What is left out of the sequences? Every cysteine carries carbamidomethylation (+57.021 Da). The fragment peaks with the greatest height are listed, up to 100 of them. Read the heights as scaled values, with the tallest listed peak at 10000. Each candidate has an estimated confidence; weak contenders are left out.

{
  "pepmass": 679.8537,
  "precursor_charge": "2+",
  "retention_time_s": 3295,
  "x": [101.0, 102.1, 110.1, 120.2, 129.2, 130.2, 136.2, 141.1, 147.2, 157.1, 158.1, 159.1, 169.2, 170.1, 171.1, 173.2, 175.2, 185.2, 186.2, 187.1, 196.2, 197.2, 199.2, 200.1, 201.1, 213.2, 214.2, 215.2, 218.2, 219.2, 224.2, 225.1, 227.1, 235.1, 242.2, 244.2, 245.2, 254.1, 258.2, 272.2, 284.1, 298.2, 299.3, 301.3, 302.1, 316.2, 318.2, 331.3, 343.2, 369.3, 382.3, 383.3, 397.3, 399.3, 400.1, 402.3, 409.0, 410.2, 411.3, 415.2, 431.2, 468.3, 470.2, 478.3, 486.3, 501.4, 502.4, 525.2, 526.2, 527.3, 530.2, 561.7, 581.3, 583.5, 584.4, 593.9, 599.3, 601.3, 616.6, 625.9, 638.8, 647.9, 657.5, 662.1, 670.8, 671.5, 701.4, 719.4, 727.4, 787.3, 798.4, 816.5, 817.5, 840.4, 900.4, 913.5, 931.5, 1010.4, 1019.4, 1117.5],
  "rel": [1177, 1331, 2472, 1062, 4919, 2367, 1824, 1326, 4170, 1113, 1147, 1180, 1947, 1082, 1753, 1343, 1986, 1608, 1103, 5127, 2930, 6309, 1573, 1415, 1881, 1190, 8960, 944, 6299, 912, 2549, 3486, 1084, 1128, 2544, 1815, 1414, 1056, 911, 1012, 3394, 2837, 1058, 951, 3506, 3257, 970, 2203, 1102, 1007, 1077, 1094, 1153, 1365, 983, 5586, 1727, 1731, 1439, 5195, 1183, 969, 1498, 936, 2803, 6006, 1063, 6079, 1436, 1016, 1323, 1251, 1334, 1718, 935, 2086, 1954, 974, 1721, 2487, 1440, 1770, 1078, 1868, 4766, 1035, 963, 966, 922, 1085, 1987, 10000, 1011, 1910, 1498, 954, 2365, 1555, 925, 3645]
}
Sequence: QLGEDPW[Dioxidation]VAIAK
Confidence: 0.90
Other contenders: n/a
Theoretical neutral mass: 1357.6878 Da | Mass error: +3.7 ppm | Explained intensity: 38% | Backbone bonds with an ion: 9 of 11 | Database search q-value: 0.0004
Annotation: y1 = 147.2, y2 = 218.2, y3 = 331.3, y4 = 402.3, y5 = 501.4, y6 = 719.4, y7 = 816.5, y7(2+) = 409.0, y8 = 931.5, y10 = 1117.5, b2 = 242.2, y2-NH3 = 201.1, y8-H2O = 913.5, b2-H2O = 224.2, b2-NH3 = 225.1, b4-H2O = 410.2, b5-H2O = 525.2, b7-H2O = 840.4, a1 = 101.0, a2 = 214.2, precursor-H2O(2+) = 670.8, y5 iso1 = 502.4, y7 iso1 = 817.5

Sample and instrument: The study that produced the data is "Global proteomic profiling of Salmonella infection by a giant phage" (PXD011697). Biological source: Salmonella phage SPN3US. Sample conditions: material: cells; medium: M9CA medium with glucose. Cleaved with trypsin. Mass spectrometer: Orbitrap Fusion Lumos. Expect fragment mass errors of up to 0.5 m/z.